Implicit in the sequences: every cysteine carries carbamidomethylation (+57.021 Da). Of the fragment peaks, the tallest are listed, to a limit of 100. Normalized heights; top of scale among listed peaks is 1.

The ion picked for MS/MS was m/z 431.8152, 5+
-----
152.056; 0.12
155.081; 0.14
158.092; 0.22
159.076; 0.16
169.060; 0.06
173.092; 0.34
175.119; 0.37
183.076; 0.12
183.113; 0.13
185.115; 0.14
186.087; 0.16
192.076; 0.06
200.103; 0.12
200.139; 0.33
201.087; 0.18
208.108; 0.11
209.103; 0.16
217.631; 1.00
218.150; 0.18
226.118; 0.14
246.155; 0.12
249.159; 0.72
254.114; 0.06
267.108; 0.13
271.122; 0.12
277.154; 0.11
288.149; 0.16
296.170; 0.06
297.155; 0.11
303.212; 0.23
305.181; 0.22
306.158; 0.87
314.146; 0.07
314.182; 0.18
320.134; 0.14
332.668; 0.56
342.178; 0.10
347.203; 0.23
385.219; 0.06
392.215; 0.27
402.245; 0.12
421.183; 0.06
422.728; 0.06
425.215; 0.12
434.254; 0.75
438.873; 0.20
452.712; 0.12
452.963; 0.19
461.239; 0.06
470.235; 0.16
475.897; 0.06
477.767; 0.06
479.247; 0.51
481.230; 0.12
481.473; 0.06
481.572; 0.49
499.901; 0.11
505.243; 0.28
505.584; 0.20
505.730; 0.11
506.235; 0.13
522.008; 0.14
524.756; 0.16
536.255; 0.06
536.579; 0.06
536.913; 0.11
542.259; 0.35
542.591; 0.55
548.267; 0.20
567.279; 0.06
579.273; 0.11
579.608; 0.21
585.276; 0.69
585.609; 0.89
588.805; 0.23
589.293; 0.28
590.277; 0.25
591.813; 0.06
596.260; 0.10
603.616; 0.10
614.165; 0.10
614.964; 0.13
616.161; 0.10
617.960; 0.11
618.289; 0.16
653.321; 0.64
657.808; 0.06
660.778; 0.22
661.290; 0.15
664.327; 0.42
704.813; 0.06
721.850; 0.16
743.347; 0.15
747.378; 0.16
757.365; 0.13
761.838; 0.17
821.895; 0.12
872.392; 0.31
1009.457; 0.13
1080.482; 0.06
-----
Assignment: AKNAQEAHECIRPTDMRK
Probability correct: 99%
Modifications: only the fixed ones
Share of listed intensity explained: 28%
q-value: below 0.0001
Species: Ruegeria pomeroyi
Stretches of unproven order: A1-K2, C10-R12, P13-T14, R17-K18
Annotated peaks: 183.113 = b2-NH3; 200.139 = b2; 217.631 = y3 2+; 296.170 = b3-H2O; 297.155 = b3-NH3; 303.212 = y2; 314.146 = internal NAQ; 314.182 = b3; 385.219 = b4; 434.254 = y3; 470.235 = b12 3+; 481.230 = b9-H2O 2+; 481.572 = y11 3+; 505.243 = y12 3+; 536.255 = b14 3+; 548.267 = y13 3+; 588.805 = y9 2+; 618.289 = b16 3+; 653.321 = y10 2+; 721.850 = y11 2+; 747.378 = y6; 757.365 = y12 2+; 821.895 = y13 2+

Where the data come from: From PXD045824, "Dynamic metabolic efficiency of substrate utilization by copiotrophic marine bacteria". Organisms in this study: Alteromonas macleodii and Ruegeria pomeroyi DSS-3. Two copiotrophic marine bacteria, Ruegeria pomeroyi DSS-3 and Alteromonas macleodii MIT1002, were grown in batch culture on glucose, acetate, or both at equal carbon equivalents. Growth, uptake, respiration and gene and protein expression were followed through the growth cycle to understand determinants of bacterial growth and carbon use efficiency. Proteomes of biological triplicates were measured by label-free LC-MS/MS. Sample details: strain: DSS-3; material: cells; medium: glucose + acetate. The peptides come from proteins digested with trypsin. Mass spectrometer: Orbitrap Fusion.